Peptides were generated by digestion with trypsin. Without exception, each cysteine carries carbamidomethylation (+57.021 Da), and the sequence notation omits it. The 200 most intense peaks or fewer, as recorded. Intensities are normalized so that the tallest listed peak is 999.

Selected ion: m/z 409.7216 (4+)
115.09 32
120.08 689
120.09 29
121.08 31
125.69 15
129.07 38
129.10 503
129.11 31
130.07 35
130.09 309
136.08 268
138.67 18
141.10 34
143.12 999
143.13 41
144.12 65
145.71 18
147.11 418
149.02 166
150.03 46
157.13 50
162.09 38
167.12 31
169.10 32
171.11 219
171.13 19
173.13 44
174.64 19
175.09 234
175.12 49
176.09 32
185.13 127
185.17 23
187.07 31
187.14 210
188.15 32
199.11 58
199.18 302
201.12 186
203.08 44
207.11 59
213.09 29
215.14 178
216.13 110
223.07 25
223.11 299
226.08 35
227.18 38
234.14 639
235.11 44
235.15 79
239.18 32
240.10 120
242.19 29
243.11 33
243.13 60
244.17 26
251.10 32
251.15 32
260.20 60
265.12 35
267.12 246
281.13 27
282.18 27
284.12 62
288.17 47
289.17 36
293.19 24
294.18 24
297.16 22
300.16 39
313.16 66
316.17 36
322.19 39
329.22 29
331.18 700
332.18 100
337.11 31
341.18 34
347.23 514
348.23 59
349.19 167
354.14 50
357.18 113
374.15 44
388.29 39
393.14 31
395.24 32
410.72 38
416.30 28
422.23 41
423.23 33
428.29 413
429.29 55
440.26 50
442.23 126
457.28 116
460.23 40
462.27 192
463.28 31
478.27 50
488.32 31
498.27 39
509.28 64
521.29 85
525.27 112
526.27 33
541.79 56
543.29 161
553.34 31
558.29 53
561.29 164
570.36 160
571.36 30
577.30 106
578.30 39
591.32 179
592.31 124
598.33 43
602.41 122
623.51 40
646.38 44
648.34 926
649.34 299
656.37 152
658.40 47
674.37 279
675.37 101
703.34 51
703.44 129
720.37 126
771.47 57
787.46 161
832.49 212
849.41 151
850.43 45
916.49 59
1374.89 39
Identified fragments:
* 147.11 = y1 +K
* 234.14 = y2 +S
* 347.23 = y3 +L
* 478.27 = y4 +M
* 720.37 = y6 +QN
* 849.41 = y7 +E
* 561.29 = b5
* 674.37 = b6 +L
* 787.46 = b7 +I
* 916.49 = b8 +E
* 129.10 = y1-H2O
* 130.09 = y1-NH3
* 216.13 = y2-H2O
* 329.22 = y3-H2O
* 703.34 = y6-NH3
* 341.18 = b3-H2O
* 442.23 = b4-H2O
* 656.37 = b6-H2O
* 646.38 = a6
* 374.15 = int(QNM)
* 348.23 = y3 iso1
* 675.37 = b6 iso1
Matches:
1) KTETTLIEQNMLSK [0.99]
Modified residues: none | Explained intensity: 26% | Cleavages seen: 8 of 13 | Species: Helicobacter pylori